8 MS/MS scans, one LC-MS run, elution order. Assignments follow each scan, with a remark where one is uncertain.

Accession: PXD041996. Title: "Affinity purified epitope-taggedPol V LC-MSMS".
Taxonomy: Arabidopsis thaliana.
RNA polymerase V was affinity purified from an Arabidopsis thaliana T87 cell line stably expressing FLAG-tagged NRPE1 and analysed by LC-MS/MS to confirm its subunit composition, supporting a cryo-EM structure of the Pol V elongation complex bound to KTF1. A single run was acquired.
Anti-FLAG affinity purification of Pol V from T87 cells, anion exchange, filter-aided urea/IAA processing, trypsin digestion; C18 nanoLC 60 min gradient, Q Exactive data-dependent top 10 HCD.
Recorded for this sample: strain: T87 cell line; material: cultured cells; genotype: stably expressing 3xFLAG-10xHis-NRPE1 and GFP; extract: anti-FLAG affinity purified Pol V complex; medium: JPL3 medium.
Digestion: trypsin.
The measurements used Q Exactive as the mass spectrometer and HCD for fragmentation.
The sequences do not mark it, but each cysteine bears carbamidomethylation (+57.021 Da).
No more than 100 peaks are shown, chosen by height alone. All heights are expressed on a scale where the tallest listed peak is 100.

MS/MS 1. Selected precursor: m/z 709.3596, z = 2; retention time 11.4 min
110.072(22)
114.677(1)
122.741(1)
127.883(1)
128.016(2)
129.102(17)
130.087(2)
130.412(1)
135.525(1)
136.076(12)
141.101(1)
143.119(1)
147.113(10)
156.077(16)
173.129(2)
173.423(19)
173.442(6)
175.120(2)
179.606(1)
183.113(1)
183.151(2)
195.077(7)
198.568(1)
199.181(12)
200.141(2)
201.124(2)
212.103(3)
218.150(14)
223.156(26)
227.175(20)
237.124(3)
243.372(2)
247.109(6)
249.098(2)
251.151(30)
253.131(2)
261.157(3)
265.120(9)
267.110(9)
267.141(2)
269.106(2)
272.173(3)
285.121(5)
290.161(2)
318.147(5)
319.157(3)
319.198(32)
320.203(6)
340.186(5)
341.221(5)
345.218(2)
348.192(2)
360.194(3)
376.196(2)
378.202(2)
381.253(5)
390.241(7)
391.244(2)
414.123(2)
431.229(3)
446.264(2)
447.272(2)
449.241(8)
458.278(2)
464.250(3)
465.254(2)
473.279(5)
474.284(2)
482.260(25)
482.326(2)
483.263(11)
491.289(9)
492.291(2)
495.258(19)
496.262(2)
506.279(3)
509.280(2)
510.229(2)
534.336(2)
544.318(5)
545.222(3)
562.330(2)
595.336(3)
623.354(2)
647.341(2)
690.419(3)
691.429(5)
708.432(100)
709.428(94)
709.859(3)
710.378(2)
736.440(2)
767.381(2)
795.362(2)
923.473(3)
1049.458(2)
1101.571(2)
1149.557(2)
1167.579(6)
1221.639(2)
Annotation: immonium H 110.072; y1 156.077; a2 223.156; b2 251.151; y2-H2O 267.110; y2 285.121; PIE internal 340.186; y4 495.258; y4 isotope 496.262; b5 510.229; y5 623.354; y6 736.440; b8 795.362; b9 923.473; y11-H2O 1149.557; y11 1167.579
Shortlist:
1. HLSGDGDLKPIEH: high, 99%
Formula: C61H96N18O21
Calculated mass: 1416.6997 Da
Precursor mass error: +3.5 ppm
Order not fixed by the main ion series: H1-L2, S3-D5, G6-D7, P10-I11

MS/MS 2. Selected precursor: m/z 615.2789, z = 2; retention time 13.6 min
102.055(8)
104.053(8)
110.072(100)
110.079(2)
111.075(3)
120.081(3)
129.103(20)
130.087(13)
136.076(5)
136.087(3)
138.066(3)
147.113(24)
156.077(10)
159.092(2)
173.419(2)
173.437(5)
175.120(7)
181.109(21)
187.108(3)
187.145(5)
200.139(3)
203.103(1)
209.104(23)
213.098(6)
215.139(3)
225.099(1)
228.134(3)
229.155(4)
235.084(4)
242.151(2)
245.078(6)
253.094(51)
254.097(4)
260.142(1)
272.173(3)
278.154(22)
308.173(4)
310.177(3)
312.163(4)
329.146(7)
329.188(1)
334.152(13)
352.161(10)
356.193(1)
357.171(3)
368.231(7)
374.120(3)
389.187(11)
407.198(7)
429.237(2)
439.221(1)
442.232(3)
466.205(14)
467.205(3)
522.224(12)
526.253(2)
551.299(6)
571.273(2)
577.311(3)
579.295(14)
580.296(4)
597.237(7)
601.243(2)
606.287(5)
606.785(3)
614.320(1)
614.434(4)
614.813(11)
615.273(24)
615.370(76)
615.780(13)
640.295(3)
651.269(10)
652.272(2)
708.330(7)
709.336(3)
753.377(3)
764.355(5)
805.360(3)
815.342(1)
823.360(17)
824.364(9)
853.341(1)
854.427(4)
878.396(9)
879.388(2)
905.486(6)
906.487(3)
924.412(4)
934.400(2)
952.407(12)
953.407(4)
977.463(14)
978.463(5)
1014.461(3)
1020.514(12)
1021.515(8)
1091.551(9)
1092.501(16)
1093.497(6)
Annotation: immonium E 102.055; immonium M 104.053; immonium H 110.072; immonium H isotope 111.075; y1-H2O 129.103; y1-NH3 130.087; y1 147.113; NI-CO internal 200.139; a2 225.099; NI internal 228.134; b2-H2O 235.084; ED internal 245.078; b2 253.094; b2 isotope 254.097; y2-H2O 260.142; y2 278.154; DVN internal 329.146; b3-H2O 334.152; b3 352.161; EDE internal 374.120; y3-H2O 389.187; y3 407.198; DVNI internal 442.232; b4 466.205; b4 isotope 467.205; y4 522.224; a5 551.299; b5 579.295; b5 isotope 580.296; y5 651.269; y5 isotope 652.272; b6 708.330; b6 isotope 709.336; y6 764.355; b7 823.360; b7 isotope 824.364; y7 878.396; a8 924.412; b8-H2O 934.400; b8 952.407; b8 isotope 953.407; y8 977.463; y8 isotope 978.463; y9 1092.501; y9 isotope 1093.497
Shortlist:
1. HDVNIEDEMK: high, 99%
Formula: C50H80N14O20S
Calculated mass: 1228.5394 Da
Precursor mass error: +3.1 ppm
Order not fixed by the main ion series: none

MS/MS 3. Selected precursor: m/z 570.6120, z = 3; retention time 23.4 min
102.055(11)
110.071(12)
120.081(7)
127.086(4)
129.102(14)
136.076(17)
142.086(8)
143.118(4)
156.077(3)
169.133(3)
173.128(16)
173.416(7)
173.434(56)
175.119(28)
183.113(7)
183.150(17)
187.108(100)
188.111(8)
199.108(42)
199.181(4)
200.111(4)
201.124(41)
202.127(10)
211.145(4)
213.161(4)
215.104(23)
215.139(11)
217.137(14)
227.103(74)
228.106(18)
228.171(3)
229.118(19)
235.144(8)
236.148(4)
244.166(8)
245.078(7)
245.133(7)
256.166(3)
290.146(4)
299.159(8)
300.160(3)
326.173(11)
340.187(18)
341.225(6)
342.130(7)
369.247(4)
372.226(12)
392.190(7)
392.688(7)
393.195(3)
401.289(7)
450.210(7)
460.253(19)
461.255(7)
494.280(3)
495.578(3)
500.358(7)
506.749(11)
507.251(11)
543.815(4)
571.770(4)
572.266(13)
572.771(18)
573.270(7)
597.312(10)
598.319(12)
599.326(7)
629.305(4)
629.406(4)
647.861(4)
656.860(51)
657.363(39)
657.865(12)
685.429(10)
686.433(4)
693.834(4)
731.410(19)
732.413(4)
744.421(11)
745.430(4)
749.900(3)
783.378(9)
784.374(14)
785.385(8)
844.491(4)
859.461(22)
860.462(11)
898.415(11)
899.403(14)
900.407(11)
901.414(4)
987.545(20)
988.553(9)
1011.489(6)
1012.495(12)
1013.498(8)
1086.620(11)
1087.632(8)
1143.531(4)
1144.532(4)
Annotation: immonium E 102.055; immonium H 110.071; y1 175.119; a2 201.124; a2 isotope 202.127; b2 229.118; y2 290.146; y5++ 299.159; b3 326.173; y7++ 392.190; y7++ isotope 392.688; y4 460.253; y4 isotope 461.255; y5 597.312; y7 783.378; y8 898.415; y9 1011.489
Shortlist:
1. VEPEIMLDGEHGIDR: high, 99%
Formula: C72H116N20O26S
Calculated mass: 1708.8090 Da
Precursor mass error: +3.0 ppm
Order not fixed by the main ion series: V1-E2, E4-M6, G9-E10, G12-I13

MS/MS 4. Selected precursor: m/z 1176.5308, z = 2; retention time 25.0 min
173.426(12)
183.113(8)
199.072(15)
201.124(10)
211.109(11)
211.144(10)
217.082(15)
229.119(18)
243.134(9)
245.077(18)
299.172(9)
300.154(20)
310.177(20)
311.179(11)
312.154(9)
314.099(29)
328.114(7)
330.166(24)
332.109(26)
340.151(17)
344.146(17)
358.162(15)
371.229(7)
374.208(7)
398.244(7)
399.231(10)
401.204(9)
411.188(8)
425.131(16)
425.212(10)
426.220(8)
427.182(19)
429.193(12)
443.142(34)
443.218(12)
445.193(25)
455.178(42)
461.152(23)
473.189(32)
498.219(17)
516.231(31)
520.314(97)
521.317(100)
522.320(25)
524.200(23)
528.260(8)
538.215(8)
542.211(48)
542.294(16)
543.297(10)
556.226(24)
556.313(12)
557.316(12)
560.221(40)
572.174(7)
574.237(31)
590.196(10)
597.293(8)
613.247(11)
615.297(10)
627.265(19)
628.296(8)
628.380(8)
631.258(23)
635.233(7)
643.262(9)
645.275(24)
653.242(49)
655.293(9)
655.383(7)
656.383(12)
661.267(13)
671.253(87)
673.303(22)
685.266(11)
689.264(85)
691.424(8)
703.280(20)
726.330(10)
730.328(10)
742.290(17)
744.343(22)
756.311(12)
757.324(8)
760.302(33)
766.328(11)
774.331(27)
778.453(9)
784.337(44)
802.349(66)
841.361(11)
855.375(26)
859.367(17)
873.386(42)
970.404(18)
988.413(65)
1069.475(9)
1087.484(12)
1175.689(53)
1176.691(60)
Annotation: a2 201.124; b2-H2O 211.109; b2 229.119; LAD internal 300.154; EDS-H2O internal 314.099; a3 330.166; EDS internal 332.109; b3-H2O 340.151; VED internal 344.146; b3 358.162; SELA internal 401.204; a4 445.193; b4-H2O 455.178; EDSE internal 461.152; b4 473.189; b5-H2O 542.211; b5 560.221; a6 661.267; b6-H2O 671.253; b6 689.264; b7-H2O 784.337; b7 802.349; b8-H2O 855.375; b8 873.386; b9-H2O 970.404; b9 988.413; b10-H2O 1069.475; b10 1087.484
Shortlist:
1. EVEDSELADVAAVSAGNNYEVGN: fairly high, 90%
Formula: C97H150N26O42
Calculated mass: 2351.0401 Da
Precursor mass error: +3.0 ppm
Order not fixed by the main ion series: E1-V2, A11-N23

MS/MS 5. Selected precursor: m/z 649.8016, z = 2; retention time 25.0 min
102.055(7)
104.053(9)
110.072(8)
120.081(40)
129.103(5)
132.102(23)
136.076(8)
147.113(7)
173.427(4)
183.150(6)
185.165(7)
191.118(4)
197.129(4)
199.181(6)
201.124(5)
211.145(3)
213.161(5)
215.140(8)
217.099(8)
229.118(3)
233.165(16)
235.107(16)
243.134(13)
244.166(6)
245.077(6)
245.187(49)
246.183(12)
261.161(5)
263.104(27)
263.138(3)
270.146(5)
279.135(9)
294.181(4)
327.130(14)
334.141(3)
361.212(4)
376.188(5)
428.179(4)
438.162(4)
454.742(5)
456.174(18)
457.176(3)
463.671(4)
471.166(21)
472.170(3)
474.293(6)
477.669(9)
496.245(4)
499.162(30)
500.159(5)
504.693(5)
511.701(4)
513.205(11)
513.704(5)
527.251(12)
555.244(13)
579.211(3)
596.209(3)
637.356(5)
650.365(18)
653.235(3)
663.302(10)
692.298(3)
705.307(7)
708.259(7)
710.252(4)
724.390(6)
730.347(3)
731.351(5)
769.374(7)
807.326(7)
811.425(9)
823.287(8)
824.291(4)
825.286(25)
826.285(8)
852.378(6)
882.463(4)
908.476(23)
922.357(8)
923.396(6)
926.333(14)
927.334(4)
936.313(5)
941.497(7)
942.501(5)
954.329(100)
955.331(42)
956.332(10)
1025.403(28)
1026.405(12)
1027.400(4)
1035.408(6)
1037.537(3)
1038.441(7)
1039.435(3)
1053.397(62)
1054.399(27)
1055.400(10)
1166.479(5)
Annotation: immonium F 120.081; y1-H2O 129.103; y1 147.113; a2 233.165; y2 244.166; b2 261.161; b3 376.188; y7 705.307; y8 852.378; y10 1038.441
Shortlist:
1. LFDAFGDDSSPK: medium, 80%

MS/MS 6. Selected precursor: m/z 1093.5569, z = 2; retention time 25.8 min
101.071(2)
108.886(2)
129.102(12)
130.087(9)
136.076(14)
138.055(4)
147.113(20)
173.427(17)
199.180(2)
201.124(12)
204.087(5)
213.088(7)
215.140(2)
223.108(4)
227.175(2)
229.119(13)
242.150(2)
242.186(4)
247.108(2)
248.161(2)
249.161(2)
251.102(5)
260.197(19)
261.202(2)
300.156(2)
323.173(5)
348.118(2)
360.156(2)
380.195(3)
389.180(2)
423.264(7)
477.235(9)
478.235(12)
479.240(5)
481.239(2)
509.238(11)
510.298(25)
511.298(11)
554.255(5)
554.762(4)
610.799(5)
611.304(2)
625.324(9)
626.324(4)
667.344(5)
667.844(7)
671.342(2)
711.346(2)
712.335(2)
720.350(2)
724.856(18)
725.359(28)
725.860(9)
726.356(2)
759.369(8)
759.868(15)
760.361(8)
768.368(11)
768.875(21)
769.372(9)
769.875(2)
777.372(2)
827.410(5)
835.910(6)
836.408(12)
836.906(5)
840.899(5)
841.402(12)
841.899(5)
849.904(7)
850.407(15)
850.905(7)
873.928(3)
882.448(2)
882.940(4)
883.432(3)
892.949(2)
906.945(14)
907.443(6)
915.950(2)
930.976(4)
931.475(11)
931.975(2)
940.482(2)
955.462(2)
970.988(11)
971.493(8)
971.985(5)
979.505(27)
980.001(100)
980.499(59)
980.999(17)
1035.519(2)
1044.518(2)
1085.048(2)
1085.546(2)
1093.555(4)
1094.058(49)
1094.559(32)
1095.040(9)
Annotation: immonium Q 101.071; y1-H2O 129.102; y1-NH3 130.087; immonium Y 136.076; y1 147.113; a2 201.124; b2 229.119; y2-H2O 242.186; y2 260.197; y2 isotope 261.202; PPQ internal 323.173; PPQG internal 380.195; y3 423.264; PPQGE internal 509.238; y4 510.298; y4 isotope 511.298; y5 625.324; y5 isotope 626.324; y11-H2O++ 667.844; b13++ 724.856; b13++ isotope 725.359; b13++ 2nd isotope 725.860; b13++ 3rd isotope 726.356; b16-NH3++ 873.928; y15++ 882.448; y16++ 930.976; b17-NH3++ 955.462; y17-NH3++ 970.988; y17-NH3++ isotope 971.493; y17++ 979.505; y18-NH3++ 1035.519; precursor-NH3++ 1085.048; precursor-NH3++ isotope 1085.546; precursor++ 1093.555
Shortlist:
1. VEPPQGEPTRDEIIDSYIK: high, 99%
Formula: C96H152N24O34
Calculated mass: 2185.0903 Da
Precursor mass error: +4.1 ppm
Order not fixed by the main ion series: V1-E2, Q5-I13

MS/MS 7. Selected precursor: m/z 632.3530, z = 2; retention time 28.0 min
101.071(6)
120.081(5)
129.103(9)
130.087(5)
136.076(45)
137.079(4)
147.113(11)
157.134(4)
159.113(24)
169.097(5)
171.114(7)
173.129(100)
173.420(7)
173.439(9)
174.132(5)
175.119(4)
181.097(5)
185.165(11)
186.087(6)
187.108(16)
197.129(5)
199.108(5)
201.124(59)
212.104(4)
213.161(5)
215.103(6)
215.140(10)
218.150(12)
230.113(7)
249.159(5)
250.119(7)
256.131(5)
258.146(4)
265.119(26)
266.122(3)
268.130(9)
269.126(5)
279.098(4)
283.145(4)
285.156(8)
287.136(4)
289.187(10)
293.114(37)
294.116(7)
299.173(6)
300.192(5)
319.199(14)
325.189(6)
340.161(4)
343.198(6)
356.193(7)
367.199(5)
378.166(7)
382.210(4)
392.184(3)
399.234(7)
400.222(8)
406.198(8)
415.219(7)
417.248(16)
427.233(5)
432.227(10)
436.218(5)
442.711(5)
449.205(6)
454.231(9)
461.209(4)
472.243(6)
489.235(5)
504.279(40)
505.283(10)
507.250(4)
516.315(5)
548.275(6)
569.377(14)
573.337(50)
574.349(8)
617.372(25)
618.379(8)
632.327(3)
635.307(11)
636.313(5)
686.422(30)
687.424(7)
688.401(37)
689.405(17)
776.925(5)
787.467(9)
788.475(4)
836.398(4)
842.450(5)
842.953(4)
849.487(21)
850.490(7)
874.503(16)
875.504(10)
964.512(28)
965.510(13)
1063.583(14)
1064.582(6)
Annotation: immonium Q 101.071; y1-H2O 129.103; y1-NH3 130.087; immonium Y 136.076; immonium Y isotope 137.079; y1 147.113; a2 173.129; a2 isotope 174.132; b2 201.124; y2 218.150; GVQ internal 285.156; y3 289.187; VQA internal 299.173; b3 300.192; GVQA internal 356.193; VDY internal 378.166; DYI internal 392.184; y4-H2O 399.234; y4-NH3 400.222; b4 415.219; y4 417.248; DYIG internal 449.205; y5 516.315; y6 573.337; y7 686.422; y7 isotope 687.424; y8 849.487; y8 isotope 850.490; y9 964.512; y9 isotope 965.510; y10 1063.583; y10 isotope 1064.582
Shortlist:
1. SLVDYIGVQAAK: high, 99%
Formula: C57H94N14O18
Calculated mass: 1262.6871 Da
Precursor mass error: +3.5 ppm
Order not fixed by the main ion series: S1-L2

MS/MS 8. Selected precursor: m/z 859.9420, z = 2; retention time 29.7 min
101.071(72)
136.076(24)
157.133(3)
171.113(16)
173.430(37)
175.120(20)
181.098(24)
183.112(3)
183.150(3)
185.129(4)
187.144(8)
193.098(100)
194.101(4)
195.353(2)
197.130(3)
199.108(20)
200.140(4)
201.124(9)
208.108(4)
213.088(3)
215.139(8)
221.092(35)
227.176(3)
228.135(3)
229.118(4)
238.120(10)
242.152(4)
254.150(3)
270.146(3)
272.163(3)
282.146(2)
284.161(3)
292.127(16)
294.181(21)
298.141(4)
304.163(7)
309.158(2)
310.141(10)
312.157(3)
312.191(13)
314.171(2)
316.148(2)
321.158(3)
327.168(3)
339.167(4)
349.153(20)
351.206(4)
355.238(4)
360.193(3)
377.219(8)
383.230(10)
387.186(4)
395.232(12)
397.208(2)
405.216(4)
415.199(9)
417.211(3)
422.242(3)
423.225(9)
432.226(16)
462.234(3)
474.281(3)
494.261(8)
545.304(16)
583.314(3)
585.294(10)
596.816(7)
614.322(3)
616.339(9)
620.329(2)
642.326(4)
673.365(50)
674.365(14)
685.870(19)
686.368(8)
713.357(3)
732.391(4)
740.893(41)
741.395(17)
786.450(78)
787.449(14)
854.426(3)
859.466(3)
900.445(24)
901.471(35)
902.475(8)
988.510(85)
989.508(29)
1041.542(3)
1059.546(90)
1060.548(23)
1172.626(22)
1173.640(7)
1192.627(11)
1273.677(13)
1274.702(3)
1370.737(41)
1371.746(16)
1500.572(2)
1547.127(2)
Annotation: immonium Q 101.071; immonium Y 136.076; LA-CO internal 157.133; LG internal 171.113; y1 175.120; PT-H2O internal 181.098; LA internal 185.129; TL-CO internal 187.144; a2 193.098; a2 isotope 194.101; TL-H2O internal 197.130; PT internal 199.108; DL-CO internal 201.124; TL internal 215.139; b2 221.092; DL internal 229.118; LQ internal 242.152; LAS-H2O internal 254.150; LAS internal 272.163; YQ internal 292.127; PTL-H2O internal 294.181; y2 304.163; QPT-H2O internal 309.158; PTL internal 312.191; a3 321.158; QPT internal 327.168; b3 349.153; PTLA internal 383.230; LASD internal 387.186; y3-NH3 415.199; y3 432.226; y4 545.304; PTLASD internal 585.294; y5 616.339; b6-H2O 642.326; y6 673.365; y6 isotope 674.365; y13++ 685.870; y13++ isotope 686.368; b7-H2O 713.357; y14-H2O++ 740.893; y14-H2O++ isotope 741.395; y7 786.450; y7 isotope 787.449; y8 901.471; y8 isotope 902.475; y9 988.510; y9 isotope 989.508; y10-H2O 1041.542; y10 1059.546; y10 isotope 1060.548; y11 1172.626; y11 isotope 1173.640; y12 1273.677; y13 1370.737; y13 isotope 1371.746
Shortlist:
1. GYQPTLASDLGALQER: high, 99%
Formula: C74H119N21O26
Calculated mass: 1717.8635 Da
Precursor mass error: +3.5 ppm
Order not fixed by the main ion series: G1-Y2